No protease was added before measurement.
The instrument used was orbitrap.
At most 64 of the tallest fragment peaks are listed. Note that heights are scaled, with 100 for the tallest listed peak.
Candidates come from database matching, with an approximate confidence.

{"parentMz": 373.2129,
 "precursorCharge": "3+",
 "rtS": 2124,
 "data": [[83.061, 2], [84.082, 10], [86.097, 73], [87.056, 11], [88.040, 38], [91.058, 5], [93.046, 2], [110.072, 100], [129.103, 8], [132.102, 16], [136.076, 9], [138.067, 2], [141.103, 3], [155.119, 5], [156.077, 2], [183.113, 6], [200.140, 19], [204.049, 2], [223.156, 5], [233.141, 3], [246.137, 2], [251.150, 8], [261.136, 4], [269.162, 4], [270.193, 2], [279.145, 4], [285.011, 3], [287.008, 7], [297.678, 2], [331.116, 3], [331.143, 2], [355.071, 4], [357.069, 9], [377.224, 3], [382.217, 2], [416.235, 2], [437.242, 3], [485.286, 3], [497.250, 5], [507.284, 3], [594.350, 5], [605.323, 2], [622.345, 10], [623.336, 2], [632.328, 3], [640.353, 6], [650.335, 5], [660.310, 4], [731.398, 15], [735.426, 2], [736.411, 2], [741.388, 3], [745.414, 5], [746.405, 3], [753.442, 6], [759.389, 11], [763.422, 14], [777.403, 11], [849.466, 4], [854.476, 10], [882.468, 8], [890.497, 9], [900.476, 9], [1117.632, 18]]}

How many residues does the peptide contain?
Residue count: 9.

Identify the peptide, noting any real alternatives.
NLHLRTNHI [0.99]

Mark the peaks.
immonium L/I = 86.10; a1 = 87.06; immonium H = 110.07; y1 = 132.10; a2 = 200.14; y2-18 = 251.15; y2 = 269.16; LR internal = 270.19; y6^2 = 377.22; b7-18^2 = 416.24; y7-17^2 = 437.24; LRTN internal = 485.29; y5-18 = 622.35; y5-17 = 623.34; y5 = 640.35; b6 = 735.43; y6-17 = 736.41; y6 = 753.44; b7 = 849.47; y7 = 890.50; parent = 1117.63

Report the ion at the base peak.
The ion immonium H gives the peak at m/z 110.072; it corresponds to the immonium ion of histidine.

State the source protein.
Pre-mRNA-processing-splicing factor 8 (PRPF8, Q6P2Q9), residues 2082 to 2090.

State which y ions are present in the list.
y1, y2, y5, y6 and y7.

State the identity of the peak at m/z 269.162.
For m/z 269.162, the assignment is y2: the last 2 residues (HI), charge 1+.